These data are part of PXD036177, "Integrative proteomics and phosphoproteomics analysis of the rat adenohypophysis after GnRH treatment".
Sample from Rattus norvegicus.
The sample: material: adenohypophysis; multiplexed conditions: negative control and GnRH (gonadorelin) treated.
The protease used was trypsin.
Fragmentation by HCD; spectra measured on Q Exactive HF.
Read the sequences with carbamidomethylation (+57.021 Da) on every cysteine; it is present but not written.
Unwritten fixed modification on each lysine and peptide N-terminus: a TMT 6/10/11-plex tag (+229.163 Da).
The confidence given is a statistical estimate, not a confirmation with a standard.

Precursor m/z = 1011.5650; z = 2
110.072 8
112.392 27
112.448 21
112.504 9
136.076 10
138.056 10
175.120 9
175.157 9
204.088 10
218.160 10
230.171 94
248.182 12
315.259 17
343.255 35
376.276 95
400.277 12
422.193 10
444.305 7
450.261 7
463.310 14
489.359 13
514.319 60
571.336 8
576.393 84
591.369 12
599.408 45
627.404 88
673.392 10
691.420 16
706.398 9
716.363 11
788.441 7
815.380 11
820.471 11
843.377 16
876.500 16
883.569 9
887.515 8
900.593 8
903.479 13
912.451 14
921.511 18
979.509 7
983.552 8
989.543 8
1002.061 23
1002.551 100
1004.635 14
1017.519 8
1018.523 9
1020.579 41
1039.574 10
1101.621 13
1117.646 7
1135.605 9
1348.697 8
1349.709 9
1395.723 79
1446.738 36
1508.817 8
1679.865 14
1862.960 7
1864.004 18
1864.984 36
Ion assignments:
m/z 376.276: y1
m/z 489.359: y2
m/z 576.393: y3
m/z 691.420: y4
m/z 820.471: y5
m/z 921.511: y6
m/z 1020.579: y7
m/z 1135.605: y8
m/z 1395.723: y10
m/z 1508.817: y11
m/z 1679.865: y13
m/z 343.255: b1
m/z 400.277: b2
m/z 514.319: b3
m/z 627.404: b4
m/z 887.515: b6
m/z 1002.551: b7
m/z 1101.621: b8
m/z 1446.738: b11
m/z 315.259: a1
m/z 599.408: a4
m/z 136.076: immonium Y
m/z 230.171: tag ion
Possible sequences:
  LGNLPYDVTEDSIK | confident
Mods: only the fixed ones
Chemical formula: C85[13C]8H150N18[15N]2O29
Calculated monoisotopic mass: 2021.1087 Da
Mass error: +3.4 ppm
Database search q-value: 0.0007
Protein match: Eukaryotic translation initiation factor 4B (Eif4b, Q5RKG9)
Location: 100-113
Taxon: Rattus norvegicus
Precursor neutral mass: 2021.115 Da
Termini: one end was not made by the enzyme
Order not fixed by the main ion series: P5-Y6